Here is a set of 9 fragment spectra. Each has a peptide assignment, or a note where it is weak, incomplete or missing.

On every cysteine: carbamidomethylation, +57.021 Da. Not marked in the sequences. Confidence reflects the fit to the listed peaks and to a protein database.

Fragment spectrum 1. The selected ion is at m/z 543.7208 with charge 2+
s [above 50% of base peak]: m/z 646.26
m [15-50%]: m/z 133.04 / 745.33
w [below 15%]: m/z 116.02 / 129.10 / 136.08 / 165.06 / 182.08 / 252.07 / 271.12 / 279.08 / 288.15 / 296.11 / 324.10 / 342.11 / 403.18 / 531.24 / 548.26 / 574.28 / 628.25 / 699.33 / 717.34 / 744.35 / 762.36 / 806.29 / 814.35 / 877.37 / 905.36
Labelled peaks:
| m/z | ion |
|---|---|
| 182.08 | y1 |
| 342.11 | y2 |
| 288.15 | b2 |
| 403.18 | b3 |
| 531.24 | b5 |
| 646.26 | b6 |
| 745.33 | b7 |
| 905.36 | b8 |
| 324.10 | y2-H2O |
| 271.12 | b2-NH3 |
| 628.25 | b6-H2O |
| 717.34 | a7 |
| 877.37 | a8 |
| 133.04 | C(cam) immonium |
| 136.08 | Y immonium |
Top candidate: MRDAGDVCY [confident]
PTMs: only the fixed ones | Cleavages seen: 6 of 8 | From protein: Probable splicing factor, arginine/serine-rich 3 (rsp-3, Q9NEW6) | Residues whose order the peaks leave open: M1-R2, A4-G5

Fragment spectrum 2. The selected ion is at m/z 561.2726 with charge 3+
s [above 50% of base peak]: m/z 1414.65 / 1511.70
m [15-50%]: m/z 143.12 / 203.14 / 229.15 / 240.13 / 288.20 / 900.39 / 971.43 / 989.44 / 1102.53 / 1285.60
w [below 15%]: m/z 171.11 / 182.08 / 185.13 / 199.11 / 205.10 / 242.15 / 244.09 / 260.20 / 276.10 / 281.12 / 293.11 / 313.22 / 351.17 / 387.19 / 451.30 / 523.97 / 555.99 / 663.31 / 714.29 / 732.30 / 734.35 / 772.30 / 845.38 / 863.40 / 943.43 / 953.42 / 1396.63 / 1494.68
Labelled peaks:
| m/z | ion |
|---|---|
| 205.10 | y1 |
| 1285.60 | y11 |
| 1414.65 | y12 |
| 1511.70 | y13 |
| 171.11 | b2 |
| 1396.63 | y12-H2O |
| 1494.68 | y13-NH3 |
| 143.12 | a2 |
Top candidate: AVPEGSRDEGRHVSW [leaning]

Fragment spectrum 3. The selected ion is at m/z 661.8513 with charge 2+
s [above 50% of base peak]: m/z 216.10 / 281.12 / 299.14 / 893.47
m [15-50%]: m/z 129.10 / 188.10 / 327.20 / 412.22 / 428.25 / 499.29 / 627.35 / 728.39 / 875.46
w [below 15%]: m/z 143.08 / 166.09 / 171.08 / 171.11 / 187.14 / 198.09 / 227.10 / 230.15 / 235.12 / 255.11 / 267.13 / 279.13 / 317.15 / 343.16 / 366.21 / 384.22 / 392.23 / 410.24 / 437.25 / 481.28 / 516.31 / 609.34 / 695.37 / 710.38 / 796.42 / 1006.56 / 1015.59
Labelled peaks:
| m/z | ion |
|---|---|
| 166.09 | y1 |
| 267.13 | y2 |
| 695.37 | y6 |
| 796.42 | y7 |
| 893.47 | y8 |
| 1006.56 | y9 |
| 216.10 | b2 |
| 317.15 | b3 |
| 875.46 | y8-H2O |
| 198.09 | b2-H2O |
| 299.14 | b3-H2O |
| 412.22 | b4-H2O |
| 188.10 | a2 |
| 230.15 | internal TK |
| 327.20 | internal PTK |
| 428.25 | internal PTKT |
| 499.29 | internal PTKTA |
| 627.35 | internal PTKTAQ |
Top candidate: NTTIPTKTAQTF [confident]
PTMs: none | Cleavages seen: 7 of 11 | From protein: Heat shock protein hsp-1 (hsp-1, P09446) | Residues whose order the peaks leave open: N1-T2, K7-Q10

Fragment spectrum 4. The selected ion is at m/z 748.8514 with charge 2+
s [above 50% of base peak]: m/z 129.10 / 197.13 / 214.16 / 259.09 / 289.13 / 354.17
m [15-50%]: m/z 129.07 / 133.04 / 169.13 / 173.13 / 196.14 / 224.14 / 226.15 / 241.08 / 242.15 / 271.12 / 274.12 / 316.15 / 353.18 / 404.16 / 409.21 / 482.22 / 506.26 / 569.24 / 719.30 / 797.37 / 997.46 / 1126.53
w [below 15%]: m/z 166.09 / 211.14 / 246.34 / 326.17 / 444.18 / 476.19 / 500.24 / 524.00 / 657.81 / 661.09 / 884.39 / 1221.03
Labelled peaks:
| m/z | ion |
|---|---|
| 166.09 | y1 |
| 409.21 | y3 |
| 569.24 | y4 |
| 884.39 | y7 |
| 997.46 | y8 |
| 1126.53 | y9 |
| 242.15 | b2 |
| 500.24 | b4 |
| 224.14 | b2-H2O |
| 353.18 | b3-H2O |
| 354.17 | b3-NH3 |
| 482.22 | b4-H2O |
| 797.37 | b7-H2O |
| 657.81 | b11-NH3^2 |
| 214.16 | a2 |
| 241.08 | internal EE-H2O |
| 259.09 | internal EE |
| 274.12 | internal IC |
| 289.13 | internal CK |
| 316.15 | internal LSD |
| 404.16 | internal CKD |
| 133.04 | C(cam) immonium |
Top candidate: QIEELSDICKDF [confident]
PTMs: only the fixed ones | Cleavages seen: 7 of 11 | From protein: Mediator of RNA polymerase II transcription subunit 7 (let-49, Q95Q17) | Residues whose order the peaks leave open: Q1-I2, S6-I8, K10-D11

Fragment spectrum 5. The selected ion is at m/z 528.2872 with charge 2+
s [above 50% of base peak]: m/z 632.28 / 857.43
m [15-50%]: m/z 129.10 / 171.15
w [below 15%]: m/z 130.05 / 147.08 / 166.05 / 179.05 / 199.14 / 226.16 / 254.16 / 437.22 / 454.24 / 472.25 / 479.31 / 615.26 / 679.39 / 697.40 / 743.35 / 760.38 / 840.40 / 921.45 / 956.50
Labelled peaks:
| m/z | ion |
|---|---|
| 179.05 | y1 |
| 632.28 | y5 |
| 760.38 | y6 |
| 857.43 | y7 |
| 956.50 | y8 |
| 199.14 | b2 |
| 615.26 | y5-NH3 |
| 743.35 | y6-NH3 |
| 840.40 | y7-NH3 |
| 171.15 | a2 |
| 226.16 | internal PK |
| 254.16 | internal PR |
| 454.24 | internal PRAE |
| 479.31 | internal PKPR |
| 679.39 | internal PKPRAE |
Top candidate: VVPKPRAEC [confident]
PTMs: only the fixed ones | Cleavages seen: 5 of 8 | Residues whose order the peaks leave open: P5-E8

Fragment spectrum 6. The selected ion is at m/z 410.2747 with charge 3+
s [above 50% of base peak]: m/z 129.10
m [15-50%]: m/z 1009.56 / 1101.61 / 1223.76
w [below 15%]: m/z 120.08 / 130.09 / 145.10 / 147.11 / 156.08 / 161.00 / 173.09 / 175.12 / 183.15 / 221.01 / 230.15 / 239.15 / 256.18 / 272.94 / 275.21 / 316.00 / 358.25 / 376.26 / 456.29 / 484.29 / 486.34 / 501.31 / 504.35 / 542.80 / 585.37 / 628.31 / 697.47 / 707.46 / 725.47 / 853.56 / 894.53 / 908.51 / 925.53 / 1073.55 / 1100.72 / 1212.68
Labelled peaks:
| m/z | ion |
|---|---|
| 147.11 | y1 |
| 275.21 | y2 |
| 376.26 | y3 |
| 504.35 | y4 |
| 256.18 | b2 |
| 484.29 | b4 |
| 725.47 | b6 |
| 853.56 | b7 |
| 129.10 | y1-H2O |
| 130.09 | y1-NH3 |
| 358.25 | y3-H2O |
| 486.34 | y4-H2O |
| 239.15 | b2-NH3 |
| 120.08 | b2-NH3^2 |
| 707.46 | b6-H2O |
| 456.29 | a4 |
| 697.47 | a6 |
Top candidate: VRVEKIKTKK [confident]
PTMs: none | Cleavages seen: 6 of 9 | From protein: Ribosome production factor 2 homolog (Y54E10A.10, Q9N3F0) | Residues whose order the peaks leave open: V1-R2, V3-E4, K5-I6

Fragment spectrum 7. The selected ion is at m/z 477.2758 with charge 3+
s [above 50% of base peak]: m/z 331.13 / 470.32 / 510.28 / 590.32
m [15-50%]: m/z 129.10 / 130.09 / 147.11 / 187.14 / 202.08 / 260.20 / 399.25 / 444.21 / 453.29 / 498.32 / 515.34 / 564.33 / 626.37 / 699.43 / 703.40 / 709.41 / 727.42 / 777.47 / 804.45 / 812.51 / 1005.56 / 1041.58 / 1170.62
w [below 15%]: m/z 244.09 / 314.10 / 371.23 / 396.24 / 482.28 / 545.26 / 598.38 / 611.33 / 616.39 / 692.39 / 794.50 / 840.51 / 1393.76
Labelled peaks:
| m/z | ion |
|---|---|
| 147.11 | y1 |
| 260.20 | y2 |
| 590.32 | y5 |
| 703.40 | y6 |
| 804.45 | y7 |
| 399.25 | b3 |
| 498.32 | b4 |
| 626.37 | b5 |
| 727.42 | b6 |
| 840.51 | b7 |
| 1041.58 | b9 |
| 1170.62 | b10 |
| 129.10 | y1-H2O |
| 130.09 | y1-NH3 |
| 371.23 | y3-H2O |
| 709.41 | b6-H2O |
| 470.32 | a4 |
| 598.38 | a5 |
| 699.43 | a6 |
| 812.51 | a7 |
| 202.08 | internal SN |
| 244.09 | internal NE |
| 331.13 | internal SNE |
| 444.21 | internal ISNE |
Top candidate: RKNVQTISNEIK [confident]
PTMs: none | Cleavages seen: 8 of 11 | From protein: ATP synthase F(0) complex subunit B1, mitochondrial (asb-1, Q20053) | Residues whose order the peaks leave open: R1-N3, S8-N9

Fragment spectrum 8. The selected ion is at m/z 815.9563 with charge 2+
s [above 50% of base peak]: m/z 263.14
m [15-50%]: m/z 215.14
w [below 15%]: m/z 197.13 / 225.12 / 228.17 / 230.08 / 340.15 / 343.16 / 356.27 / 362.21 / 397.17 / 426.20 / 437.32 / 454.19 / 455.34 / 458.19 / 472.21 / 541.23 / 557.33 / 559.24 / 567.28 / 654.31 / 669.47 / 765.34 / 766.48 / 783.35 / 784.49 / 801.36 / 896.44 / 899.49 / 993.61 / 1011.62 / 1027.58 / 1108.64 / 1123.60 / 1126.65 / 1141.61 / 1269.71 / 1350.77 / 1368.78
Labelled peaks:
| m/z | ion |
|---|---|
| 263.14 | y2 |
| 362.21 | y3 |
| 472.21 | b5 |
| 801.36 | b8 |
| 1141.61 | b11 |
| 1269.71 | b12 |
| 1368.78 | b13 |
| 225.12 | b2-H2O |
| 340.15 | b3-H2O |
| 397.17 | b4-H2O |
| 454.19 | b5-H2O |
| 567.28 | b6-H2O |
| 783.35 | b8-H2O |
| 896.44 | b9-H2O |
| 1123.60 | b11-H2O |
| 1350.77 | b13-H2O |
| 215.14 | a2 |
| 197.13 | internal VP |
| 228.17 | internal KV |
| 230.08 | internal DGG |
| 343.16 | internal IDGG |
| 356.27 | internal KVK |
| 455.34 | internal KVKV |
Top candidate: EIDGGLDTIKVKVPF [fairly confident]
PTMs: none | Cleavages seen: 5 of 14 | From protein: Electron transfer flavoprotein subunit beta (etfb-1, Q9TXI4) | Residues whose order the peaks leave open: E1-G5, L6-T8, I9-V11, P14-F15

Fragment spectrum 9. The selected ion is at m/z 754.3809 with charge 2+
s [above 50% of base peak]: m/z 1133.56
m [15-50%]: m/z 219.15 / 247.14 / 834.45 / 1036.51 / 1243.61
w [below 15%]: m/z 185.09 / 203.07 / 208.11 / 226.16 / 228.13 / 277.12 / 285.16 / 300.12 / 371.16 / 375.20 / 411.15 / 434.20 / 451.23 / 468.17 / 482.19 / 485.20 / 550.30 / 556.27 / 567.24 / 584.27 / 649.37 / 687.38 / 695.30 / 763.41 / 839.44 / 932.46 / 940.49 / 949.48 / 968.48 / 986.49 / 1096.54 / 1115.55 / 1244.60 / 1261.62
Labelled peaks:
| m/z | ion |
|---|---|
| 451.23 | y3 |
| 550.30 | y4 |
| 649.37 | y5 |
| 763.41 | y6 |
| 834.45 | y7 |
| 949.48 | y8 |
| 1036.51 | y9 |
| 1133.56 | y10 |
| 1261.62 | y11 |
| 247.14 | b2 |
| 375.20 | b3 |
| 277.12 | y2-H2O |
| 434.20 | y3-NH3 |
| 932.46 | y8-NH3 |
| 1115.55 | y10-H2O |
| 1243.61 | y11-H2O |
| 1244.60 | y11-NH3 |
| 219.15 | a2 |
| 185.09 | internal PS |
| 203.07 | internal SD |
| 228.13 | internal VQ |
| 285.16 | internal ANV |
| 300.12 | internal PSD |
| 371.16 | internal PSDA |
| 485.20 | internal PSDAN |
| 584.27 | internal PSDANV |
Top candidate: FVQPSDANVVREF [confident]
PTMs: none | Cleavages seen: 9 of 12 | From protein: Translocon-associated protein subunit alpha (trap-1, Q95XT5) | Residues whose order the peaks leave open: F1-V2, R11-F13

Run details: Sample from Caenorhabditis elegans. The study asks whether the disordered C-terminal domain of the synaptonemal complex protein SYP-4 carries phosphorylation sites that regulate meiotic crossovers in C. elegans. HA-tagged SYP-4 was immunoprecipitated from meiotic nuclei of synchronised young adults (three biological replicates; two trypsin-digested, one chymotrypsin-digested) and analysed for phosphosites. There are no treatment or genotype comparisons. Digestion enzyme: chymotrypsin.